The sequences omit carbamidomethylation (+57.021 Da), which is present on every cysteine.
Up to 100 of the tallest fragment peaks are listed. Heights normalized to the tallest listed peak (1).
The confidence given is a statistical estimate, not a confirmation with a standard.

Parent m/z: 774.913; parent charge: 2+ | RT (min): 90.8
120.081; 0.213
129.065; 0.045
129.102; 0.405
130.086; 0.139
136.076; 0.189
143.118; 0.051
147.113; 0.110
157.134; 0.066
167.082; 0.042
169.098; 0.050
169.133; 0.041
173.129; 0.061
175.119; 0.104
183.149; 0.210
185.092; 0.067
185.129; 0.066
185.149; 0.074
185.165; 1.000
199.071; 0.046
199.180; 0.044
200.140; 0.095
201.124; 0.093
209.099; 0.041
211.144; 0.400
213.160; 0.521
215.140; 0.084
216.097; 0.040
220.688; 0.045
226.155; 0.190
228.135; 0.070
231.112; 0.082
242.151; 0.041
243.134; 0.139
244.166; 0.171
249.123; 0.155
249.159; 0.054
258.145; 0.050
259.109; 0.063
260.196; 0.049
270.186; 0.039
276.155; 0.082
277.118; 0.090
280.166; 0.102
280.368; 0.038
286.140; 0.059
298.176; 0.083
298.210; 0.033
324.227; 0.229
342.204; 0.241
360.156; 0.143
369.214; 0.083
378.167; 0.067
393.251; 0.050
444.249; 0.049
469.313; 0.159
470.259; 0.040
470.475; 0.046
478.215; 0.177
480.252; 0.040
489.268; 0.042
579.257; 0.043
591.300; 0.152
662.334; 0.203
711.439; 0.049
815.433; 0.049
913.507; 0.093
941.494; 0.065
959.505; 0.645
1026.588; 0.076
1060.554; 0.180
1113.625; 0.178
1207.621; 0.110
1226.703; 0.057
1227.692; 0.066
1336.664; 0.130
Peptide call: VIEFTPSIALSDEK
Confidence: 99%
Mods: none | Calculated monoisotopic mass: 1547.8083 Da | Cleavages seen: 9 of 13 | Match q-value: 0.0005 | Residues the ladder does not order: V1-I2, P6-I8, S11-D12
Peak annotations: y1 (147.113), y2 (276.155), y4 (478.215), y5 (591.300), y6 (662.334), y9 (959.505), y9^2+ (480.252), y10 (1060.554), y11 (1207.621), y12 (1336.664), b2 (213.160), b3 (342.204), b4 (489.268), y1-18 (129.102), y1-17 (130.086), y2-18 (258.145), y9-18 (941.494), a2 (185.165), internal IA-28 (157.134), internal PS-18 (167.082), internal SI-28 (173.129), internal PS (185.092), internal IA (185.129), internal SI (201.124), internal IE-28 (215.140), internal FT-18 (231.112), internal IE (243.134), internal FT (249.123), internal EF-18 (259.109), internal EF (277.118), internal PSI-18 (280.166), internal TPS (286.140), internal PSI (298.176), internal IAL (298.210), internal EFT-18 (360.156), internal PSIA (369.214), internal EFT (378.167), imm. F (120.081)

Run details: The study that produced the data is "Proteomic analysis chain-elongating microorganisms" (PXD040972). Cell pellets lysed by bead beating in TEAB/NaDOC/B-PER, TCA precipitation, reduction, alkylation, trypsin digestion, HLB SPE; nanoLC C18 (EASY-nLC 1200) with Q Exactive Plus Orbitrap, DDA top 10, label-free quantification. Cleaved with trypsin. Fragmentation was carried out by HCD.